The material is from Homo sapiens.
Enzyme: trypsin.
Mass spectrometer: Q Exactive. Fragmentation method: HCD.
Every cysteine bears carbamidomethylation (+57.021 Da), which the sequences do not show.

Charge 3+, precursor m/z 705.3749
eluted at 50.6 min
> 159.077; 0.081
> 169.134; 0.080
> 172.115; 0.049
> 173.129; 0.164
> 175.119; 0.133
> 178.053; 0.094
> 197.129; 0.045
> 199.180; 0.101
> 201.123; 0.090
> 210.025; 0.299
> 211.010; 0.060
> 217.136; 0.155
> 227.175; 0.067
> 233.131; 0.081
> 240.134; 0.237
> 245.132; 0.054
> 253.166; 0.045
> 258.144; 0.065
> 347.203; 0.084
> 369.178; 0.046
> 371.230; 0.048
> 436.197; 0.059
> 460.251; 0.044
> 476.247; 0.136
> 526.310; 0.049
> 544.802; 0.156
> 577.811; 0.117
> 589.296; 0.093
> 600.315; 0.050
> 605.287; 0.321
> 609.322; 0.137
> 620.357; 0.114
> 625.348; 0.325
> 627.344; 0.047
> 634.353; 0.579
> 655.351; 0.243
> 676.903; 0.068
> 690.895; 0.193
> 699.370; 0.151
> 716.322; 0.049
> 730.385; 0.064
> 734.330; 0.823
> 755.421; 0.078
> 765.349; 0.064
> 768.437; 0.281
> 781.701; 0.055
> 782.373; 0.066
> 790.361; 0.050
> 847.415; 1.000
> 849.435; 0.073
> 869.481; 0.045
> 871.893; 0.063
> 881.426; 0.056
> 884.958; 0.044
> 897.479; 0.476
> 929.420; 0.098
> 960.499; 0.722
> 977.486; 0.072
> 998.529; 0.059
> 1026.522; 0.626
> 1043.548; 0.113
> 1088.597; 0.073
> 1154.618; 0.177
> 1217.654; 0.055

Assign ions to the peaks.
175.12 -> y1; 347.20 -> y3; 476.25 -> y4; 605.29 -> y5; 734.33 -> y6; 847.42 -> y7; 960.50 -> y8; 1088.60 -> y9; 544.80 -> y9(2+); 609.32 -> y10(2+); 730.39 -> y12(2+); 526.31 -> b4; 655.35 -> b5; 768.44 -> b6; 897.48 -> b7; 1026.52 -> b8; 1154.62 -> b9; 577.81 -> b9(2+); 634.35 -> b10(2+); 690.90 -> b11(2+); 755.42 -> b12(2+); 716.32 -> y6-H2O; 600.32 -> y10-H2O(2+); 253.17 -> b2-NH3; 625.35 -> b10-H2O(2+); 869.48 -> a7; 998.53 -> a8; 699.37 -> p-H2O(3+); 199.18 -> int LI-CO; 227.18 -> int LI; 240.13 -> int EK-H2O; 258.14 -> int EK; 371.23 -> int EKL

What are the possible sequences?
IRQQEIEEKLIEEETAR
Reliability: 0.99